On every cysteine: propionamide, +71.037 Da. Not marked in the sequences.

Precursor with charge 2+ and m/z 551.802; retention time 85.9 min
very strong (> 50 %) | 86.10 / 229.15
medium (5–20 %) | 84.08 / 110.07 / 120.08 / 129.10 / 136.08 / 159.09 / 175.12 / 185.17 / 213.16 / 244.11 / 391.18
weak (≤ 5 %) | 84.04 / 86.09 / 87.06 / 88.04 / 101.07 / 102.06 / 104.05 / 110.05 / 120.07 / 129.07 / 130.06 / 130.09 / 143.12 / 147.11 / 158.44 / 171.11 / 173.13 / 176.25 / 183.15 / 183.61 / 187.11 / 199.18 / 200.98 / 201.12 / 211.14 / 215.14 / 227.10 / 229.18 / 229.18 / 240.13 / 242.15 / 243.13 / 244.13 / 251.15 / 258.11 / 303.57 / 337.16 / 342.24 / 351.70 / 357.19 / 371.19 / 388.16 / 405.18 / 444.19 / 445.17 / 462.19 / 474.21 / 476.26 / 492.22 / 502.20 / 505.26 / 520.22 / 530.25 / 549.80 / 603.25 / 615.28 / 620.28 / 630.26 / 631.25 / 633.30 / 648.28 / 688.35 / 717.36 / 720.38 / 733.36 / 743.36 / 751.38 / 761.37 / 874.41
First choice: QEFGWILPL
Assignment confidence: highly likely
Alternatives: QEFGWIIPL (less likely)
The I/L forms fit the peaks equally well.
Molecular formula: C55H79N11O13
Bonds covered: 6 of 8
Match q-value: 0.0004
Peaks accounted for (first sequence):
84.04,imm. E-18
86.10,imm. L/I
101.07,a1
102.06,imm. E
120.08,imm. F
159.09,imm. W
211.14,y2-18
229.15,y2
244.11,internal GW
258.11,b2
342.24,y3
388.16,b3-17
391.18,internal FGW
405.18,b3
444.19,b4-18
445.17,b4-17
462.19,b4
520.22,internal EFGW
630.26,b5-18
631.25,b5-17
648.28,b5
743.36,b6-18
761.37,b6

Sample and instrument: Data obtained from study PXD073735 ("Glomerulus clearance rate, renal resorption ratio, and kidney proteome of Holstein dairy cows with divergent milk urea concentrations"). The sample was prepared from Bos taurus. Sample details: strain: German Holstein; material: kidney cortex and medulla; medium: total mixed ration, 15% crude protein. Digestion enzyme: trypsin. Acquisition was done on Q Exactive HF.